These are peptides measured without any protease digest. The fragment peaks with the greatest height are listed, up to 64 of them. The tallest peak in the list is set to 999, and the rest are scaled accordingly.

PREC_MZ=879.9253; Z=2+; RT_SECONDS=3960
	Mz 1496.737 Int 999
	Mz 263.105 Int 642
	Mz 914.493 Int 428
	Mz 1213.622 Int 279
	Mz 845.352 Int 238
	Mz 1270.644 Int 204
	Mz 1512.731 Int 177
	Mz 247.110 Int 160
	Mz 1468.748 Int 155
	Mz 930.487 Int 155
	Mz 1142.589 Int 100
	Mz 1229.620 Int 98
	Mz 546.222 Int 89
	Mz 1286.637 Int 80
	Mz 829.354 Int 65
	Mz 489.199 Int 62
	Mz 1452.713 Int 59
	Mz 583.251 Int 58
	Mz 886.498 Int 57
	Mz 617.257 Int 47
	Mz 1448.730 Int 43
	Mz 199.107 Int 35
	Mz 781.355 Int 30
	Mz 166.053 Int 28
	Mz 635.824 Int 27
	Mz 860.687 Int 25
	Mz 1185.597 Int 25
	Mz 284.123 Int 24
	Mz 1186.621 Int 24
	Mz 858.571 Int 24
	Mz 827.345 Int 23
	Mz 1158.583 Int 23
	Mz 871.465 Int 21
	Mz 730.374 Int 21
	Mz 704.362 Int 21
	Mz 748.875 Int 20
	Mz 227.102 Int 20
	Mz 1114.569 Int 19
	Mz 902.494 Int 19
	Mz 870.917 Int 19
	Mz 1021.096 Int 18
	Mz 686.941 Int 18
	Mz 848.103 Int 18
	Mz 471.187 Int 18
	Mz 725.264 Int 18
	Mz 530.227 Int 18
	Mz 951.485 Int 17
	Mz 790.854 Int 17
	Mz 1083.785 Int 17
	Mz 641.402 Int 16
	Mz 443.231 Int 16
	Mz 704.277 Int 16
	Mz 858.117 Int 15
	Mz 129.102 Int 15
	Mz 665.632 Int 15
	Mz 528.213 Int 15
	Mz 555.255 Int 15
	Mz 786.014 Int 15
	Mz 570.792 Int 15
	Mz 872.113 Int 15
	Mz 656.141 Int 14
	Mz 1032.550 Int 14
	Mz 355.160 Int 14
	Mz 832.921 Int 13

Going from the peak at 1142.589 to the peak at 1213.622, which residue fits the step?
Taking the difference yields 71.033, in agreement with alanine (A), residue mass 71.037.

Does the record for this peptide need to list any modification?
Yes, the peptide has oxidation on M16.

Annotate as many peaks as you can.
y1 = 166.053, y2 = 263.105, y4 = 489.199, y5 = 546.222, y6 = 617.257, y8 = 845.352, b2 = 199.107, b4 = 443.231, b6 = 730.374, b8 = 914.493, b10 = 1142.589, b11 = 1213.622, b12 = 1270.644, b12^2 = 635.824, b14 = 1496.737, b14^2 = 748.875, y4-H2O = 471.187, y5-H2O = 528.213, y8-CH4SO = 781.355, y8-H2O = 827.345, a8 = 886.498, a14 = 1468.748, precursor-H2O^2 = 870.917, internal PE = 227.102, internal GPE = 284.123, internal AGPE = 355.160, internal PMAGPE = 583.251

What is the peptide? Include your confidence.
TPMLMRALPMAGPEPM(ox), 99%

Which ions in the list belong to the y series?
y1, y2, y4, y5, y6 and y8.

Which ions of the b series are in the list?
b2, b4, b6, b8, b10, b11, b12 and b14.